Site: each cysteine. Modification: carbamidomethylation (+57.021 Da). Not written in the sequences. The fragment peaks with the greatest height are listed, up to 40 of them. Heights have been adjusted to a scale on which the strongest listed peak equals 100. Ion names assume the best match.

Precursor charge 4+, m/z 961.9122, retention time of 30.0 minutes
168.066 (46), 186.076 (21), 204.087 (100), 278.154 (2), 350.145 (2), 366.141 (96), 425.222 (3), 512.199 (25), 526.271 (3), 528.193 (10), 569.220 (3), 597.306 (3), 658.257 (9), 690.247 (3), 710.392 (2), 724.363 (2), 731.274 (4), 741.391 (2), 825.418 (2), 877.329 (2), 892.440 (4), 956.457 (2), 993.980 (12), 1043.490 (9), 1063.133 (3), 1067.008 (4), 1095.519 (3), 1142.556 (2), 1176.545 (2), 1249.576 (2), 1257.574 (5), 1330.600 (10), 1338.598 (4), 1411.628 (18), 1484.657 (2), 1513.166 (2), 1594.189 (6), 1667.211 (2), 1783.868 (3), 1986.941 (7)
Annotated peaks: 278.15 y2 +MK | 425.22 y3 +F | 526.27 y4 +T | 597.31 y5 +A | 710.39 y6 +L | 825.42 y7 +D | 956.46 y8 +M | 1043.49 y9 +S | 1142.56 y10 +V | 741.39 b7 | 724.36 b7-17 | 168.07 HexNAc-2H2O oxonium | 186.08 HexNAc-H2O oxonium | 204.09 HexNAc oxonium | 366.14 HexHexNAc oxonium | 512.20 HexHexNAcFuc oxonium | 528.19 Hex2HexNAc oxonium | 892.44 Y0(2+) | 993.98 Y1(2+) | 1067.01 Y1+Fuc(2+) | 1095.52 Y2(2+) | 1176.55 Y3(2+) | 1257.57 Y4(2+) | 1338.60 Y5(2+) | 1783.87 Y0 | 1986.94 Y1
First choice: ALSQQNVSMDLATFMK carrying about 2061 Da of N-glycan of unsettled composition
Confidence in the match: good, 90%

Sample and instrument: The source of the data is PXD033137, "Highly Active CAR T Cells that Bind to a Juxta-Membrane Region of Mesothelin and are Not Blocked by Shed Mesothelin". The sample analysed here came from Homo sapiens. Experimental condition: extract: anti-MSLN affinity-purified shed MSLN, trypsin digest; fraction: fraction 4. The protein sample was treated with trypsin for digestion. MS instrument: Orbitrap Fusion.